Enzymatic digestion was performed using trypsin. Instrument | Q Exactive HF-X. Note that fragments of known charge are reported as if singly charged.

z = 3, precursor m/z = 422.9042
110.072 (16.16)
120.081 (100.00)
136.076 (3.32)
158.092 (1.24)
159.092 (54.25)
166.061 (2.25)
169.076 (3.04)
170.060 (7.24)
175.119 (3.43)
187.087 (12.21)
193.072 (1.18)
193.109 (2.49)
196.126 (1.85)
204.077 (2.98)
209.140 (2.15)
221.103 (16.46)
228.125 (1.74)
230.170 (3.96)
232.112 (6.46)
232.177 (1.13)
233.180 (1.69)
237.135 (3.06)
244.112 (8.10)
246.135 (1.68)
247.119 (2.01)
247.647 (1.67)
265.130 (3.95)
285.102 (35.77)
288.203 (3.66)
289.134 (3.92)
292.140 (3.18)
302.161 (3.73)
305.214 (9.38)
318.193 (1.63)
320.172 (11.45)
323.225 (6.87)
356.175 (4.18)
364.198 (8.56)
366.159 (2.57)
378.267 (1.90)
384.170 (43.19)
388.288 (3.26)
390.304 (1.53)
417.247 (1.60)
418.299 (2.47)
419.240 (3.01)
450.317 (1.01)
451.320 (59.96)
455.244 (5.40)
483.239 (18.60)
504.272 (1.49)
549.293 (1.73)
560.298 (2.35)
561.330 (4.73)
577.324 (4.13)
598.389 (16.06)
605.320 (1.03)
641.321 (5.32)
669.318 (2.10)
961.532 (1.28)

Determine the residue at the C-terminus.
The residue is lysine (K).

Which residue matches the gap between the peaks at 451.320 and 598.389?
The two peaks differ by 147.069; this matches phenylalanine (F), residue mass 147.068.

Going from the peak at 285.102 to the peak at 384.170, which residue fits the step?
Here the gap is 99.068, a match for valine (V) with its residue mass of 99.068.

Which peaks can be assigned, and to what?
| m/z | ion |
|---|---|
| 451.320 | y1+ +K(tmtpro) |
| 598.389 | y2+ +F |
| 285.102 | b2+ +M(ox)H |
| 384.170 | b3+ +V |
| 483.239 | b4+ +V |
| 669.318 | b5+ +W |
| 221.103 | b2-CH4SO+ |
| 320.172 | b3-CH4SO+ |
| 366.159 | b3-H2O+ |
| 419.240 | b4-CH4SO+ |
| 605.320 | b5-CH4SO+ |
| 356.175 | a3+ |
| 455.244 | a4+ |
| 641.321 | a5+ |
| 209.140 | internal-HV-CO |
| 237.135 | internal-HV |
| 110.072 | immonium H |
| 120.081 | immonium F |
| 159.092 | immonium W |
| 305.214 | intact tag |

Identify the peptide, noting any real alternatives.
M(ox)HVVWFK(tmtpro)
Conf.: 0.90
Competing matches: MH(ox)VVWFK(tmtpro) (0.10)
The fragments leave the site open.

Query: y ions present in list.
y1 and y2.

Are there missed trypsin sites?
No, none.